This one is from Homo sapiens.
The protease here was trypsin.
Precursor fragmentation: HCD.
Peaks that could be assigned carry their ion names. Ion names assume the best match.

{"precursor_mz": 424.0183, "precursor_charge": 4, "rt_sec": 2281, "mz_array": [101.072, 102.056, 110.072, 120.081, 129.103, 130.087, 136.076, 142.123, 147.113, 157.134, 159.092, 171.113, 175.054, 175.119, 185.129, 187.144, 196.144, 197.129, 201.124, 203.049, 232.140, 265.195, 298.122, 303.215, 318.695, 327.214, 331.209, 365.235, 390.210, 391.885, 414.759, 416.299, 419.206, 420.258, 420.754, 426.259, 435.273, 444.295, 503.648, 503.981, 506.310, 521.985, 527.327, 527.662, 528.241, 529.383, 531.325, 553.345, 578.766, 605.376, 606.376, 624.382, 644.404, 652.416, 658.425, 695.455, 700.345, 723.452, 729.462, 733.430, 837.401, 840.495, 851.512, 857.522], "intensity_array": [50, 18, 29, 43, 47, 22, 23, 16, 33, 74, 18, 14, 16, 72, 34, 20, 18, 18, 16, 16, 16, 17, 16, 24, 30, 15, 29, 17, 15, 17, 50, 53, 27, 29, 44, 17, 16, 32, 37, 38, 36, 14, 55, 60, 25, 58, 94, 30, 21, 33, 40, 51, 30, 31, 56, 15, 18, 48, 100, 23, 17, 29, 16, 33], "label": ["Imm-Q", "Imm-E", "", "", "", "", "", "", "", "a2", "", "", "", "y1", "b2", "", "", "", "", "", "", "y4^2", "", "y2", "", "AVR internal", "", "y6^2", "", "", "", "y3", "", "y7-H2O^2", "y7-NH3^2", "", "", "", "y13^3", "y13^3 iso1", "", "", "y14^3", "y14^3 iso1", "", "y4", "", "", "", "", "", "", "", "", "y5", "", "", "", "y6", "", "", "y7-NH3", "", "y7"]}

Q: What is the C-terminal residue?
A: It is arginine (R).

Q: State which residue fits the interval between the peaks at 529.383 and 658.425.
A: The peaks are 129.042 apart, matching glutamate (E) with residue mass 129.043.

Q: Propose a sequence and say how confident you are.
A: LAVRPLSVQAEILKR, good

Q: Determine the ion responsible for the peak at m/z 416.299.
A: The signal at m/z 416.299 is annotated y3: the last 3 residues (LKR), charge 1+.

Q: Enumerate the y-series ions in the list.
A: y1, y2, y3, y4, y5, y6, y7, y13 and y14.